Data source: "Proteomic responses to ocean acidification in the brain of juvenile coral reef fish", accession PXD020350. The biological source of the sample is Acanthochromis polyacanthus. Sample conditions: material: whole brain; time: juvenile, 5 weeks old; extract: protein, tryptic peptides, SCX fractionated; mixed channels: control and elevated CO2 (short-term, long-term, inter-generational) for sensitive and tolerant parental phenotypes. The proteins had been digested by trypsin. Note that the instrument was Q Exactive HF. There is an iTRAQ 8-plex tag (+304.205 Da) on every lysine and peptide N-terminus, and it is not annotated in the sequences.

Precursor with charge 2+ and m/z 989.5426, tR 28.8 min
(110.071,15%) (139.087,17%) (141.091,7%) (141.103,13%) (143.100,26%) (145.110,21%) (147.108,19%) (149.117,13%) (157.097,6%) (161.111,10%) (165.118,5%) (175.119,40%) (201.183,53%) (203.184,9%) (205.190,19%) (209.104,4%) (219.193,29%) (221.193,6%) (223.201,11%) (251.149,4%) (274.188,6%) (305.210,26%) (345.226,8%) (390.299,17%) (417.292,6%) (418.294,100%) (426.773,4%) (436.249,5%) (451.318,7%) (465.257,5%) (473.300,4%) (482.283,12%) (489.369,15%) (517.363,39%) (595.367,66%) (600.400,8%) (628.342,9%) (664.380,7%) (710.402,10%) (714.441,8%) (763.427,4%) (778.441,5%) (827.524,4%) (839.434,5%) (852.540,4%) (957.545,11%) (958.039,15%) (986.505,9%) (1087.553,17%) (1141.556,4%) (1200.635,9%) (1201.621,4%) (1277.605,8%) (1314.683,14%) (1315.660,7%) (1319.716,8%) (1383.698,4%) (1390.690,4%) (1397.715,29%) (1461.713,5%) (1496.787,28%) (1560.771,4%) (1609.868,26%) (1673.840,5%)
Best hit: LVM(+15.99)NLTFEDIHAVR
Probability correct: 0.99
Alternative assignments: none in contention
Modified residues: oxidation on M3
Formula: C81[13C]7H144N23[15N]O25S
Monoisotopic mass: 1977.0660 Da
Mass error: +2.3 ppm
Matched intensity: 60%
Taxon: Acanthochromis polyacanthus
Stretches of unproven order: none
Fragment ions:
ion	m/z
immonium H	110.071
y1	175.119
HA internal	209.104
IH internal	251.149
y2	274.188
tag ion	305.210
y3	345.226
a1	390.299
b1	418.294
y4-NH3	465.257
y4	482.283
a2	489.369
b2	517.363
y5	595.367
b3-CH4SO	600.400
y6	710.402
b4-CH4SO	714.441
b4	778.441
b5-CH4SO	827.524
y7	839.434
prec-CH4SO²⁺	957.545
prec-CH4SO²⁺ isotope	958.039
y8	986.505
y9	1087.553
y10	1200.635
y11	1314.683
b9-CH4SO	1319.716
b9	1383.698
y12-CH4SO	1397.715
y12	1461.713
b10	1496.787
y13	1560.771